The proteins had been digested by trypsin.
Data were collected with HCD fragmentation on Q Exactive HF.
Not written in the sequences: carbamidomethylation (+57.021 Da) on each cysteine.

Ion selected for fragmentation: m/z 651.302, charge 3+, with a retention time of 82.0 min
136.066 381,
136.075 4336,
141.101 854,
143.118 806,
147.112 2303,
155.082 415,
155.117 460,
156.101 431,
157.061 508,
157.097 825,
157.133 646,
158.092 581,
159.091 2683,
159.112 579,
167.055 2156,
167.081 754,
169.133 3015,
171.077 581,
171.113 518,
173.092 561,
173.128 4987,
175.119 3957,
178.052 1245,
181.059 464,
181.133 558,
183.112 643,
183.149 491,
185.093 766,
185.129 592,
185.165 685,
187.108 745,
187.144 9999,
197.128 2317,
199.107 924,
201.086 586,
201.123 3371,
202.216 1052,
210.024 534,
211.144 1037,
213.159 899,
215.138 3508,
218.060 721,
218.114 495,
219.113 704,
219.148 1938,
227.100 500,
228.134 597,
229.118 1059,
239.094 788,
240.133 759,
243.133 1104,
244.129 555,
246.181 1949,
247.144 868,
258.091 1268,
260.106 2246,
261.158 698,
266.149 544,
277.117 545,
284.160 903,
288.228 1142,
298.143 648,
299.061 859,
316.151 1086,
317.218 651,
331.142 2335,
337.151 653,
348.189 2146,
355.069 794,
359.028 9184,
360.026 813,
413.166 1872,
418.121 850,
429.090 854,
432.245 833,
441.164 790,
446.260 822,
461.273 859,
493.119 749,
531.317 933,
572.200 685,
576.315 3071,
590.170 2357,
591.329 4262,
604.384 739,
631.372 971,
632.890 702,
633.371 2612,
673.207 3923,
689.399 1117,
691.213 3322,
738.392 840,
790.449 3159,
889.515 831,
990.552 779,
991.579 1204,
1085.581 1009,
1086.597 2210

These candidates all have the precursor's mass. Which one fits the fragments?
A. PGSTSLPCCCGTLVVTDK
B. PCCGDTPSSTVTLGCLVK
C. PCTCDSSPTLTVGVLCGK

B - PCCGDTPSSTVTLGCLVK.

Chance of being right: 0.99
Ions assigned:
  673.207 b6-H2O+
  691.213 b6+
  790.449 y7+
  576.315 y5+
  590.170 b5+
  147.112 y1+
  246.181 y2+
  258.091 b2+
  689.399 y6+
  418.121 b3+
  889.515 y8+